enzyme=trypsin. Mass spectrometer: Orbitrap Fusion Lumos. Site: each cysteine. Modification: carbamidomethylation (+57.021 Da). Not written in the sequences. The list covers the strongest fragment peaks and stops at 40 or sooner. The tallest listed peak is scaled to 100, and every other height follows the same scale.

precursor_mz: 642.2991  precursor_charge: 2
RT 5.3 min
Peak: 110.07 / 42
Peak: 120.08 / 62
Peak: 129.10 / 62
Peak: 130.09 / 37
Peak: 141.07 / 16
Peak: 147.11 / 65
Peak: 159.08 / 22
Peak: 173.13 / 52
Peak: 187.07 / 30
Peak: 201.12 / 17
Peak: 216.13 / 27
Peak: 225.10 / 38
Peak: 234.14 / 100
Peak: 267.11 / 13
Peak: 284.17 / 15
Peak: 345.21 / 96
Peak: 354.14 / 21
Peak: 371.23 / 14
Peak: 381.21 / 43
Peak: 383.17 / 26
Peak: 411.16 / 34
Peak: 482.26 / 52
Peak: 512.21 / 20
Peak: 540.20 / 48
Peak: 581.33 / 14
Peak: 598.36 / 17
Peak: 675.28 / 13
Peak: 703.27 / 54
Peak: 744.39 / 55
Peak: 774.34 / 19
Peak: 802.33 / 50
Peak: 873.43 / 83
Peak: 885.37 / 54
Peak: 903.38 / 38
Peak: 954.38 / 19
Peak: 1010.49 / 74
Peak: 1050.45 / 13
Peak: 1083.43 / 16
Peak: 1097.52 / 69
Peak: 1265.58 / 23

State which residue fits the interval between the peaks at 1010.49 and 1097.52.
The gap is 87.03, which matches serine (S), residue mass 87.03.

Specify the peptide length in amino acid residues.
It has 11 residues.

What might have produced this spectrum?
GESHEYVTFSK (confident)

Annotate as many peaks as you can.
147.11 [y1], 234.14 [y2], 381.21 [y3], 482.26 [y4], 581.33 [y5], 744.39 [y6], 873.43 [y7], 1010.49 [y8], 1097.52 [y9], 187.07 [b2], 411.16 [b4], 703.27 [b6], 802.33 [b7], 903.38 [b8], 1050.45 [b9], 129.10 [y1-H2O], 130.09 [y1-NH3], 216.13 [y2-H2O], 885.37 [b8-H2O], 159.08 [a2], 383.17 [a4], 675.28 [a6], 774.34 [a7], 173.13 [internal VT-CO], 201.12 [internal VT], 225.10 [internal SH], 267.11 [internal HE], 354.14 [internal ESH], 110.07 [imm(H)], 120.08 [imm(F)]

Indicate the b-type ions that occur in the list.
b2, b4, b6, b7, b8 and b9.

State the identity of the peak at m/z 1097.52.
The peak at m/z 1097.52 belongs to y9, i.e. the last 9 residues (SHEYVTFSK), charge 1+.

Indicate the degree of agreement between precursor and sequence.
The calculated m/z is 642.2988, so the error is +0.5 ppm.

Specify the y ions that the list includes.
y1, y2, y3, y4, y5, y6, y7, y8 and y9.